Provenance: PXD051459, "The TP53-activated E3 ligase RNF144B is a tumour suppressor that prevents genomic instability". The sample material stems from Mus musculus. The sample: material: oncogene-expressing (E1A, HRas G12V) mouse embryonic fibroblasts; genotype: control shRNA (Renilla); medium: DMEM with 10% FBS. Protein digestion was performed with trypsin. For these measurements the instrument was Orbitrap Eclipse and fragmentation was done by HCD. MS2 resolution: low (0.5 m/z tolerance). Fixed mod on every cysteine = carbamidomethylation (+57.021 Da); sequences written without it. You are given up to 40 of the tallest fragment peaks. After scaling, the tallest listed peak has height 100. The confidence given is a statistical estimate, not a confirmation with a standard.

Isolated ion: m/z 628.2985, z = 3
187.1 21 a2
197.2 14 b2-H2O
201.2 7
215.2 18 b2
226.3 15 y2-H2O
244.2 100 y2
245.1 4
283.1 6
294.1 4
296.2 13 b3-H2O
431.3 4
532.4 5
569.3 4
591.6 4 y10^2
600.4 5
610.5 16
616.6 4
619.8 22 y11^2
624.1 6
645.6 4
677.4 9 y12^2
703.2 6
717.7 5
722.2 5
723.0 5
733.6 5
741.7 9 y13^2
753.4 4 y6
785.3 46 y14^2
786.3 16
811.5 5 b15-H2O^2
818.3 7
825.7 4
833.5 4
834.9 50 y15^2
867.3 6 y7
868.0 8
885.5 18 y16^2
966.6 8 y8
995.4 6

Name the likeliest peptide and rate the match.
LTVSEDGSQVNHQEDPK
Chance of being right: 0.99
Not ruled out: none in contention